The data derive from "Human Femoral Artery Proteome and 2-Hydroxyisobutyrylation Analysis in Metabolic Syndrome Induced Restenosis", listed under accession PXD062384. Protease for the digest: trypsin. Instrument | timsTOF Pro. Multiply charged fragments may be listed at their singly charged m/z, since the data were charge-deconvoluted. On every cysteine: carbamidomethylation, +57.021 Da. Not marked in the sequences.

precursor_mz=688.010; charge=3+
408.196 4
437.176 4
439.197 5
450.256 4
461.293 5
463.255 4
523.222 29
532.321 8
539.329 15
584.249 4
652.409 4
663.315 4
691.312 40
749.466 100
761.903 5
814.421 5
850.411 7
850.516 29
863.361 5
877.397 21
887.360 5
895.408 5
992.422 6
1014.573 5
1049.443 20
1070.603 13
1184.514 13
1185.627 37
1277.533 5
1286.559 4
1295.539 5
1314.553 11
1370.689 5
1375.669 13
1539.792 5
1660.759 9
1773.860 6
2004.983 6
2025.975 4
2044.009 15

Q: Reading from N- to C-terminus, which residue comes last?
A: K (lysine).

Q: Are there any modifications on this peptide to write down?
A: Yes (deamidation on N10).

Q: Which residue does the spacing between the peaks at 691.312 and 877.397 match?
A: The gap is 186.085, which matches tryptophan (W), residue mass 186.079.

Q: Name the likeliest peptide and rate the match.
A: {"GGSPHSPAWN[Deamidated]GYTPLHIAAK": "99%"}

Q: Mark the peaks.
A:
- 439.20: b9(2+)
- 523.22: b6
- 532.32: int PLHIA
- 539.33: y5
- 652.41: y6
- 691.31: b8
- 749.47: y7
- 761.90: y14-NH3(2+)
- 850.52: y8
- 877.40: b9
- 992.42: b10
- 1049.44: b11
- 1070.60: y10
- 1185.63: y11
- 1295.54: b13-H2O
- 1539.79: y14
- 1660.76: b16
- 1773.86: b17
- 2004.98: y19